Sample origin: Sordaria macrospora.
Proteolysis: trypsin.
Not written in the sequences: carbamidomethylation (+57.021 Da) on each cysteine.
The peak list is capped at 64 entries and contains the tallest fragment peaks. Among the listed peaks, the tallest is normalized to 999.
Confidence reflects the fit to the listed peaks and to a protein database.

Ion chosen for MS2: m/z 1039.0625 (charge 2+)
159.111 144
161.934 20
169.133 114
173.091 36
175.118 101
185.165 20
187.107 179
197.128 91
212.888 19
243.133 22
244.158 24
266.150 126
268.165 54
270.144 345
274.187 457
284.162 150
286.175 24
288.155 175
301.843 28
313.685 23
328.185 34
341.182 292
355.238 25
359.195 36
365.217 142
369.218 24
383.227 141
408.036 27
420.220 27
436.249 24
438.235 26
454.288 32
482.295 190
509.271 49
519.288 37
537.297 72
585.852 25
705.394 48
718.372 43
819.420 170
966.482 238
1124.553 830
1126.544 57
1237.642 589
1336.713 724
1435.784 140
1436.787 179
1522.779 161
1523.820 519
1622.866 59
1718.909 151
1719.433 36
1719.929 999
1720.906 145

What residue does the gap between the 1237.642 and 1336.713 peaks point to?
They sit 99.071 apart, and that matches valine (V) (residue mass 99.068).

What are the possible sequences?
SVTAPVSVVISAFTTVEDVR, firm, 99%

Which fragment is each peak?
175.118  y1
274.187  y2
718.372  y6
819.420  y7
966.482  y8
1124.553  y10
1237.642  y11
1336.713  y12
1435.784  y13
1718.909  y16
187.107  b2
288.155  b3
359.195  b4
270.144  b3-H2O
341.182  b4-H2O
438.235  b5-H2O
537.297  b6-H2O
159.111  a2
169.133  int(PV-CO)
173.091  int(TA)
197.128  int(PV)
266.150  int(PVS-H2O)
268.165  int(APV)
284.162  int(PVS)
286.175  int(VSV)
383.227  int(PVSV)
482.295  int(PVSVV)
1436.787  y13+i

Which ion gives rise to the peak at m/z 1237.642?
m/z 1237.642 is y11: the last 11 residues (ISAFTTVEDVR), charge 1+.

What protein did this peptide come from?
Phosphoribosylformylglycinamidine synthase (SMACR_03769, A0A8S8ZIR4), residues 831 to 850.